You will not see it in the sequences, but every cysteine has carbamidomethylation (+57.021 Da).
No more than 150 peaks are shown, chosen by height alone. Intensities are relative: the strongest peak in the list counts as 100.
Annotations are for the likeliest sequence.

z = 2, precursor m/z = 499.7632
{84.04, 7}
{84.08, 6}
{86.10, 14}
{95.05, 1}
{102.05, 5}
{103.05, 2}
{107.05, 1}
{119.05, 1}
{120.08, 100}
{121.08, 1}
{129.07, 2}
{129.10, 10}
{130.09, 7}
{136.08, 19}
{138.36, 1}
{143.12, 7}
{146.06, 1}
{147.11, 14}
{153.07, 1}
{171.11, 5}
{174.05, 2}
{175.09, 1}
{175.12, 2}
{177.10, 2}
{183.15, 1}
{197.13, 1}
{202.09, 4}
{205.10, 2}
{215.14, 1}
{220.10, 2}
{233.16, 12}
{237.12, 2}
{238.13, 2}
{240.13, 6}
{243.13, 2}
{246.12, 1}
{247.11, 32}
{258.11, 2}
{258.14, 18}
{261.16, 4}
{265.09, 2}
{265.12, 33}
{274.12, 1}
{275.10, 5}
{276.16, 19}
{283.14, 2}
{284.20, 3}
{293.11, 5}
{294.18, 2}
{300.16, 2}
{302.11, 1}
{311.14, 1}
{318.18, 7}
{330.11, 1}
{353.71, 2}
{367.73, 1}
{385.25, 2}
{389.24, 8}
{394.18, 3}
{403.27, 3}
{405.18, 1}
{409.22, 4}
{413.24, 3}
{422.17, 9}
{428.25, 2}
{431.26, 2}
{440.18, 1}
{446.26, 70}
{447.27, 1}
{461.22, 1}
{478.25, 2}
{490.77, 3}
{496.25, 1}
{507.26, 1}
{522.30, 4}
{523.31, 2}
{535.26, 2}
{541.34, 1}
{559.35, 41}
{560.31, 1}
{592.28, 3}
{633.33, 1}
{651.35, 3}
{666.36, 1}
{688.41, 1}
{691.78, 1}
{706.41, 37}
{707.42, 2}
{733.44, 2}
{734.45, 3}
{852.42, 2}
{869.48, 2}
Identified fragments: [(147.11, "y1"), (276.16, "y2"), (389.24, "y3"), (446.26, "y4"), (559.35, "y5"), (706.41, "y6"), (353.71, "y6 2+"), (869.48, "y7"), (293.11, "b2"), (440.18, "b3"), (852.42, "b7"), (129.10, "y1-H2O"), (130.09, "y1-NH3"), (258.14, "y2-H2O"), (428.25, "y4-H2O"), (541.34, "y5-H2O"), (275.10, "b2-H2O"), (422.17, "b3-H2O"), (535.26, "b4-H2O"), (592.28, "b5-H2O"), (102.05, "a1"), (265.12, "a2"), (143.12, "int(LG-CO)"), (171.11, "int(LG)"), (215.14, "int(LE-CO)"), (233.16, "int(FL-CO)"), (243.13, "int(LE)"), (261.16, "int(FL)"), (283.14, "int(YF-CO)"), (284.20, "int(LGL)"), (300.16, "int(GLE)"), (311.14, "int(YF)"), (318.18, "int(FLG)"), (413.24, "int(LGLE)"), (431.26, "int(FLGL)"), (84.04, "imm E-H2O"), (84.08, "imm K-NH3"), (86.10, "imm L/I"), (120.08, "imm F"), (136.08, "imm Y"), (121.08, "imm F isotope"), (447.27, "y4 isotope"), (707.42, "y6 isotope")]
Shortlist:
1. Q(deam)YFLGLEK: 0.99
Precursor error: -0.2 ppm
Matched intensity: 81%
Bond coverage: 7 of 7
Observed mass: 997.512 Da
Residues whose order the peaks leave open: none

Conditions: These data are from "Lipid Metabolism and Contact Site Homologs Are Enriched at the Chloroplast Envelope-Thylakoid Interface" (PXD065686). The biological material was derived from Lathyrus oleraceus. Cleavage enzyme: trypsin. The measurements were made on Orbitrap Eclipse.